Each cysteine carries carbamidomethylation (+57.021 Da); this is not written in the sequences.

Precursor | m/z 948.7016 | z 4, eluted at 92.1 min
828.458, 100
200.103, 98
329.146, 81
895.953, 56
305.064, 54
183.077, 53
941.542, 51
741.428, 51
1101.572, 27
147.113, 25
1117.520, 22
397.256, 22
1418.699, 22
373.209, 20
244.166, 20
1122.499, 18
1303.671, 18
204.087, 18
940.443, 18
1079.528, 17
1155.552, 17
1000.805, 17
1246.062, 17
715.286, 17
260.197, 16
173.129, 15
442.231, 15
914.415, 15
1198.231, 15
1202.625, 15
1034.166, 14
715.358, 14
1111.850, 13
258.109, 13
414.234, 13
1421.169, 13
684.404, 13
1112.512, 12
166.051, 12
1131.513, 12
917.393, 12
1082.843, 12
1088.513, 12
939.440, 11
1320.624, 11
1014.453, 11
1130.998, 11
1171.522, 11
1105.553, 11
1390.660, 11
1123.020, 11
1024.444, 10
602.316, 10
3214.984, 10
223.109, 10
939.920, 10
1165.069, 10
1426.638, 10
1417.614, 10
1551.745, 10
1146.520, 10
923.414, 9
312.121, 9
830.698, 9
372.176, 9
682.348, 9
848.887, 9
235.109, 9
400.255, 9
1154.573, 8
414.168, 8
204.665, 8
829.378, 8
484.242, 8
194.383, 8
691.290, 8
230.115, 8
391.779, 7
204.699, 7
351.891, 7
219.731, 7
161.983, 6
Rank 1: AQELSYTSATTTDQHGLAEFSIDTTCISGSSLHIK with a sodium ion in place of a proton (+21.982 Da); the site is not settled
Posterior probability: 90%
Runners-up: none
Species: Mus musculus
Neutral mass: 3790.777 Da
Peaks accounted for:
m/z 147.11: y1
m/z 260.20: y2
m/z 397.26: y3
m/z 684.40: y6
m/z 741.43: y7
m/z 828.46: y8
m/z 941.54: y9
m/z 1101.57: y10
m/z 1202.63: y11
m/z 1303.67: y12
m/z 1418.70: y13
m/z 1079.53: y20++
m/z 1421.17: y26++
m/z 1034.17: y29+++
m/z 1088.51: y30+++
m/z 1117.52: y31+++
m/z 1198.23: y33+++
m/z 200.10: b2
m/z 329.15: b3
m/z 442.23: b4
m/z 1131.00: b21++
m/z 183.08: b2-NH3
m/z 312.12: b3-NH3
m/z 1122.50: b21-NH3++
m/z 1417.61: b26-NH3++
m/z 414.23: a4
m/z 230.12: QE-CO internal
m/z 235.11: FS internal
m/z 258.11: QE internal

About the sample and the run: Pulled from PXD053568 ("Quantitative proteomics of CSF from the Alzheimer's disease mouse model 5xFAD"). The specimen is from Mus musculus. Protease: trypsin. MS2 spectra: HCD, acquired on Q Exactive HF.